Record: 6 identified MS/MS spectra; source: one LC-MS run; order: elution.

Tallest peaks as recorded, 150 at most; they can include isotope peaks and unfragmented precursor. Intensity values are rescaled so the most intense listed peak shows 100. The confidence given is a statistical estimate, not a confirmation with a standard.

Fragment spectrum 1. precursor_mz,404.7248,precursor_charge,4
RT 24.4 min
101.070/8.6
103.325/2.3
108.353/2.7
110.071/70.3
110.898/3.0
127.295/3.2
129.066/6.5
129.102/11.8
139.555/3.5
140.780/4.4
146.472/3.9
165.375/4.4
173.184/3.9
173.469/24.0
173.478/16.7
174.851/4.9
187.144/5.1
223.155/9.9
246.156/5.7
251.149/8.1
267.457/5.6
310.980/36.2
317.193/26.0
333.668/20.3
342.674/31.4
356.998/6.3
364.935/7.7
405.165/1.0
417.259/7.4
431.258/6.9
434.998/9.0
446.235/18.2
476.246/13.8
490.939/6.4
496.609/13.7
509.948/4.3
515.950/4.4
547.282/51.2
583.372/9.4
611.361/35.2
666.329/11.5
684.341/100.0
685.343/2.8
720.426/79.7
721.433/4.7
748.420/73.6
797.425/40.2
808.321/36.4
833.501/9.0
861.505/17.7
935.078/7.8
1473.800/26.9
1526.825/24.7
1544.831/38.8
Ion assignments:
- y2, 246.156
- y3, 317.193
- y4, 446.235
- y5, 547.282
- y6, 684.341
- y6(2+), 342.674
- y7, 797.425
- y13(3+), 496.609
- y14, 1544.831
- b2, 129.066
- b14, 1526.825
- y6-H2O, 666.329
- y6-H2O(2+), 333.668
- a2, 101.070
- internal HL-CO, 223.155
- internal HL, 251.149
- immonium H, 110.071
- y6 M+1, 685.343
Peptide call: AGQRLGVHLHTEARA
Confidence: 99%
Close rivals: -
Formula: C68H114N26O20
Calculated monoisotopic mass: 1614.8703 Da
Cleavages seen: 9 of 14
Species: Homo sapiens
Observed mass: 1614.870 Da

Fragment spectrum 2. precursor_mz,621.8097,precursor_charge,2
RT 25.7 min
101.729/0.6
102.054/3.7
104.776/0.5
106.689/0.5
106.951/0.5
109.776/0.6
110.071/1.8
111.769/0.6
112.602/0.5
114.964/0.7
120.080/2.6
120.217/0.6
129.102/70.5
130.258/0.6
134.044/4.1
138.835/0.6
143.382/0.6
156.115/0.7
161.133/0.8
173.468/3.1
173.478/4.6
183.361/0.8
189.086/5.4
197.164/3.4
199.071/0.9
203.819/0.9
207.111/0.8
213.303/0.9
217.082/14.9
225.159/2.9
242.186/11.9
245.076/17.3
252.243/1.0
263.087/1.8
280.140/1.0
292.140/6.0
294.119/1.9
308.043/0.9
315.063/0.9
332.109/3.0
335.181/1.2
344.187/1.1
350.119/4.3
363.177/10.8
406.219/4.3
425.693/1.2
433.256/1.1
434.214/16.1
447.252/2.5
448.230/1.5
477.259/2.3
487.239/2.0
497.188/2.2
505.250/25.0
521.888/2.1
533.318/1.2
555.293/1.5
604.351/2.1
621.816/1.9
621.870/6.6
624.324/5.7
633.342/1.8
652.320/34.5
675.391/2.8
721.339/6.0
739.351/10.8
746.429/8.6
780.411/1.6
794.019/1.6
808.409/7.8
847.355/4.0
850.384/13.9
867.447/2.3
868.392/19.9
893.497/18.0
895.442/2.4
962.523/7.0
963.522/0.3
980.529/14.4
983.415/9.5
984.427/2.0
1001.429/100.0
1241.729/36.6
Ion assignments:
- y1, 134.044
- y2, 263.087
- y3, 350.119
- y4, 497.188
- y8, 847.355
- y10, 1001.429
- b2, 242.186
- b5, 533.318
- b6, 604.351
- b7, 675.391
- b8, 746.429
- b9, 893.497
- b9(2+), 447.252
- b10, 980.529
- b11(2+), 555.293
- y2-H2O, 245.076
- y3-H2O, 332.109
- y10-H2O, 983.415
- b2-NH3, 225.159
- b10-H2O, 962.523
- internal SE-CO, 189.086
- internal SE-H2O, 199.071
- internal SE, 217.082
- internal HAA, 280.140
- internal PGH, 292.140
- internal PGHA, 363.177
- internal PGHAA, 434.214
- internal PGHAAA, 505.250
- immonium E, 102.054
- immonium H, 110.071
- immonium F, 120.080
- b10-H2O M+1, 963.522
Peptide call: LKPGHAAAFSED
Confidence: 99%
Close rivals: -
Formula: C55H83N15O18
Calculated monoisotopic mass: 1241.6041 Da
Cleavages seen: 9 of 11
Species: Homo sapiens
Observed mass: 1241.605 Da

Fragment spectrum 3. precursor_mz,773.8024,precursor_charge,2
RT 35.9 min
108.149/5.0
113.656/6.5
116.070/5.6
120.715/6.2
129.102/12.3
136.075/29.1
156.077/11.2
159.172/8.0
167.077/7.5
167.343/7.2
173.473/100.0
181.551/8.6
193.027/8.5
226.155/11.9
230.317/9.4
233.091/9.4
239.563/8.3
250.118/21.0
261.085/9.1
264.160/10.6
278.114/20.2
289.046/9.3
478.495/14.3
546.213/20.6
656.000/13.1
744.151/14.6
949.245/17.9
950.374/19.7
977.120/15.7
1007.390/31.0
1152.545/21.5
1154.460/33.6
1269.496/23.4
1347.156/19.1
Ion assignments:
- y1, 156.077
- y5, 546.213
- y9, 950.374
- y10, 1007.390
- y11, 1154.460
- y12, 1269.496
- b2, 278.114
- b2-NH3, 261.085
- a2, 250.118
- immonium Y, 136.075
Peptide call: NYDFGSSTETSDSH
Confidence: 90%
Close rivals: -
Formula: C63H87N17O29
Calculated monoisotopic mass: 1545.5856 Da
Cleavages seen: 6 of 13
Species: Homo sapiens
Observed mass: 1545.590 Da

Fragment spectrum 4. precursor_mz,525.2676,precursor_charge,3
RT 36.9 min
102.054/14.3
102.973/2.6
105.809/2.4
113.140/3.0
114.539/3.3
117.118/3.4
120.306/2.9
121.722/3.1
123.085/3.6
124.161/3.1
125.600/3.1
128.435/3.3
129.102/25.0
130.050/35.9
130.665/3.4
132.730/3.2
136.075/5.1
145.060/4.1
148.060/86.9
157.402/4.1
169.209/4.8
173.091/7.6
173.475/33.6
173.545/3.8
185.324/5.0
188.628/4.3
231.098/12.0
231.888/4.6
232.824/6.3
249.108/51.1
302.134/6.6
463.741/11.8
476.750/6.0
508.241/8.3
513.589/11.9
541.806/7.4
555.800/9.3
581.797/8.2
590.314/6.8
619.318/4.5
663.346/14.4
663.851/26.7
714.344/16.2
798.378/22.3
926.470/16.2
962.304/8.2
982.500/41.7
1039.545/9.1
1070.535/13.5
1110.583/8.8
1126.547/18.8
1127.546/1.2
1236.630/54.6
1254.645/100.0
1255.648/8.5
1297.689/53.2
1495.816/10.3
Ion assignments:
- y1, 148.060
- y2, 249.108
- b7, 926.470
- b7(2+), 463.741
- b9, 1110.583
- b9(2+), 555.800
- b11, 1254.645
- b12(2+), 663.346
- y1-H2O, 130.050
- y2-H2O, 231.098
- y3-H2O, 302.134
- y13-H2O(2+), 714.344
- b10-H2O(2+), 590.314
- b11-H2O, 1236.630
- b11-NH3(2+), 619.318
- internal SG, 145.060
- internal AT, 173.091
- immonium E, 102.054
- immonium Y, 136.075
- b11 M+1, 1255.648
Peptide call: KSIYRYDLASGATE
Confidence: 90%
Close rivals: -
Formula: C69H108N18O24
Calculated monoisotopic mass: 1572.7784 Da
Cleavages seen: 5 of 13
Species: Homo sapiens
Observed mass: 1572.781 Da

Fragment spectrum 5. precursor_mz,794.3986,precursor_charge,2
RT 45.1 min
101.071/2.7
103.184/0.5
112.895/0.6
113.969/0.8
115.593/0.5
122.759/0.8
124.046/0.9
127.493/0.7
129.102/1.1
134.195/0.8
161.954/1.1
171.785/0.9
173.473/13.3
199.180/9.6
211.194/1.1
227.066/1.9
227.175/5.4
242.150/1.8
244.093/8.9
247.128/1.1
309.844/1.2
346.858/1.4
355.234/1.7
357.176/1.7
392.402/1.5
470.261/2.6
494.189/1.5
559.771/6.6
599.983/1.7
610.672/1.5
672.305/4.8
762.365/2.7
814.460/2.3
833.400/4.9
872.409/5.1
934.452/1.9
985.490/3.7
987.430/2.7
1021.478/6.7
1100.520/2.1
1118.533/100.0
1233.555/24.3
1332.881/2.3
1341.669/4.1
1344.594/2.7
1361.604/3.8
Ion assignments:
- y2, 247.128
- y6, 762.365
- y7, 833.400
- y8, 934.452
- y9, 1021.478
- y10, 1118.533
- y10(2+), 559.771
- y11, 1233.555
- y12, 1361.604
- b2, 227.175
- b3, 355.234
- b4, 470.261
- b12, 1341.669
- y10-H2O, 1100.520
- y12-NH3, 1344.594
- y12-H2O(2+), 672.305
- a2, 199.180
- internal LQ, 242.150
- internal QD, 244.093
- internal LQD, 357.176
- immonium Q, 101.071
Peptide call: LLQDPSTATREEID
Confidence: 99%
Close rivals: -
Formula: C66H110N18O27
Calculated monoisotopic mass: 1586.7788 Da
Cleavages seen: 8 of 13
Species: Homo sapiens
Observed mass: 1586.783 Da

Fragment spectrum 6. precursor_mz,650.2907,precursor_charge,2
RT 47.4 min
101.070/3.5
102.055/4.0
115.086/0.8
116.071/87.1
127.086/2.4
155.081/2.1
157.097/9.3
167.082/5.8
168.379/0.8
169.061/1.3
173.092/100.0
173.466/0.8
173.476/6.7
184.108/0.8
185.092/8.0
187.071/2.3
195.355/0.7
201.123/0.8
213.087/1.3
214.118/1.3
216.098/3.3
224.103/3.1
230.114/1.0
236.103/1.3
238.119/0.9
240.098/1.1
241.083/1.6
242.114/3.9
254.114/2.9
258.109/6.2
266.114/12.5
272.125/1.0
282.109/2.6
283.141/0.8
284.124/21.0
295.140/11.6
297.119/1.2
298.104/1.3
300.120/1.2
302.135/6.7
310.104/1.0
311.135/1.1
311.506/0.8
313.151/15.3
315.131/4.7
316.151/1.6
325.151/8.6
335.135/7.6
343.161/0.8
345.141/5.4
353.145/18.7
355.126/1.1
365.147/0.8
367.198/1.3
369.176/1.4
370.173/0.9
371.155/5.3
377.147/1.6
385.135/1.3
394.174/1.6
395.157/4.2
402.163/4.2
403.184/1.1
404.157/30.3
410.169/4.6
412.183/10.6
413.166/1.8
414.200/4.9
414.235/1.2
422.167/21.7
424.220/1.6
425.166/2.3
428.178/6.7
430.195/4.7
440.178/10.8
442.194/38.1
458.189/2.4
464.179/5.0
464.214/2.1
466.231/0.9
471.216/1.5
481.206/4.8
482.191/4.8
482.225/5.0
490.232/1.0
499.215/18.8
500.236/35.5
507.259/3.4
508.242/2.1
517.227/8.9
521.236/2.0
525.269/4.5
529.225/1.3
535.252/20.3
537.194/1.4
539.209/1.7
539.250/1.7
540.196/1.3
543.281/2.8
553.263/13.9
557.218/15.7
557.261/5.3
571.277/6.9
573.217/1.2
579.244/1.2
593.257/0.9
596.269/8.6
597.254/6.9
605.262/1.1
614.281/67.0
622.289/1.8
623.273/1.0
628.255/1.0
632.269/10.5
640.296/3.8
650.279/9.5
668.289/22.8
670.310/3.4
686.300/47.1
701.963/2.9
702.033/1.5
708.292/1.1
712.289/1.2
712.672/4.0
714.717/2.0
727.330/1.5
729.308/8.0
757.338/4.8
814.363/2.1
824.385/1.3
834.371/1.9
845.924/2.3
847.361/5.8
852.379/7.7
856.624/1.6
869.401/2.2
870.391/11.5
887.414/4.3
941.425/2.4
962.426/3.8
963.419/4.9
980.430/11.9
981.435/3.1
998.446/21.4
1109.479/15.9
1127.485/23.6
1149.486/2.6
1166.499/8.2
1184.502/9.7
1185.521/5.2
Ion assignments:
- y1, 116.071
- y2, 173.092
- y3, 302.135
- y4, 430.195
- y5, 517.227
- y6, 614.281
- y7, 729.308
- b2, 187.071
- b3, 284.124
- b4, 371.155
- b5, 458.189
- b6, 571.277
- b7, 686.300
- b9, 870.391
- b10, 998.446
- b11, 1127.485
- b12, 1184.502
- y2-H2O, 155.081
- y4-H2O, 412.183
- y4-NH3, 413.166
- y5-H2O, 499.215
- y6-H2O, 596.269
- y6-NH3, 597.254
- y8-H2O, 824.385
- b2-H2O, 169.061
- b3-H2O, 266.114
- b4-H2O, 353.145
- b5-H2O, 440.178
- b6-H2O, 553.263
- b7-H2O, 668.289
- b9-H2O, 852.379
- b10-H2O, 980.430
- b11-H2O, 1109.479
- b12-H2O, 1166.499
- a1, 102.055
- a4, 343.161
- a6, 543.281
- internal PS-CO, 157.097
- internal PS-H2O, 167.082
- internal PS, 185.092
- internal SL, 201.123
- internal DP, 213.087
- internal SQ, 216.098
- internal GPS-H2O, 224.103
- internal QE-CO, 230.114
- internal QE-H2O, 240.098
- internal GPS, 242.114
- internal PSS-H2O, 254.114
- internal QE, 258.109
- internal PSS, 272.125
- internal DPS-H2O, 282.109
- internal PSQ-H2O, 295.140
- internal QEG-H2O, 297.119
- internal DPS, 300.120
- internal PSQ, 313.151
- internal QEG, 315.131
- internal SLD, 316.151
- internal SQE, 345.141
- internal SQEG, 402.163
- internal SSLD, 403.184
- internal DPSQ, 428.178
- internal PSQE, 442.194
- internal PSSLD, 500.236
- immonium Q, 101.070
- b10-H2O M+1, 981.435
Peptide call: EGPSSLDPSQEGP
Confidence: 99%
Close rivals: -
Formula: C53H82N14O24
Calculated monoisotopic mass: 1298.5626 Da
Cleavages seen: 11 of 12
Species: Homo sapiens
Observed mass: 1298.567 Da

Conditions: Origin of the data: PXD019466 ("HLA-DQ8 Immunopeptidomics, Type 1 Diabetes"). organism=Homo sapiens. Prep note: protease digestion skipped. The instrument was Orbitrap Fusion.